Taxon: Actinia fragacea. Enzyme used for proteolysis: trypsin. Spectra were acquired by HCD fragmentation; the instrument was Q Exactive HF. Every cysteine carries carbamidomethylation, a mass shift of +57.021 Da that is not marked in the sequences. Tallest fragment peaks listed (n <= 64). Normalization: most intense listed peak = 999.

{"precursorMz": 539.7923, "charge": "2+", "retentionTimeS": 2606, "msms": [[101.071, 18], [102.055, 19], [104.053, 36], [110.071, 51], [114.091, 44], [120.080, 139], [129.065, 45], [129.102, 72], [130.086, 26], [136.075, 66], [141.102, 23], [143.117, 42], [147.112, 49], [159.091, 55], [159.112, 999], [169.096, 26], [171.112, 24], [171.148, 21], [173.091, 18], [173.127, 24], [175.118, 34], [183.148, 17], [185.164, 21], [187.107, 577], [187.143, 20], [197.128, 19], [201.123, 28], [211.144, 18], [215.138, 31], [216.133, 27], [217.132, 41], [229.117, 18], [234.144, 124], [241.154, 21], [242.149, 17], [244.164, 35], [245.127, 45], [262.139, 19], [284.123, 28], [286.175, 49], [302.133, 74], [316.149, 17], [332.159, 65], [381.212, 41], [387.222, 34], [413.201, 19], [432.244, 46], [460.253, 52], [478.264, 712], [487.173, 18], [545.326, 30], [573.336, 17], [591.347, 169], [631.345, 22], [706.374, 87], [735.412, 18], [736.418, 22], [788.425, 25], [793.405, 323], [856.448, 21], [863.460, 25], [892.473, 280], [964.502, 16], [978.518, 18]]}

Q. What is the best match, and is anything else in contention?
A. SVVSDIPFSK
Conf.: confident

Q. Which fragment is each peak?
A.
147.112	y1
234.144	y2
381.212	y3
478.264	y4
591.347	y5
706.374	y6
793.405	y7
892.473	y8
187.107	b2
286.175	b3
129.102	y1-18
130.086	y1-17
216.133	y2-18
460.253	y4-18
573.336	y5-18
169.096	b2-18
159.112	a2
183.148	int IP-28
201.123	int DI-28
211.144	int IP
217.132	int PF-28
229.117	int DI
245.127	int PF
284.123	int VSD-18
302.133	int VSD
316.149	int SDI
332.159	int PFS
413.201	int SDIP
120.080	immonium F

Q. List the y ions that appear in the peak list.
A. y1, y2, y3, y4, y5, y6, y7 and y8.

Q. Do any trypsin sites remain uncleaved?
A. Zero missed sites.

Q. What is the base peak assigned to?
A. m/z: 159.112 | Ion: a2 | Description: the first 2 residues (SV), charge 1+, minus CO

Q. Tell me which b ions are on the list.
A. b2 and b3.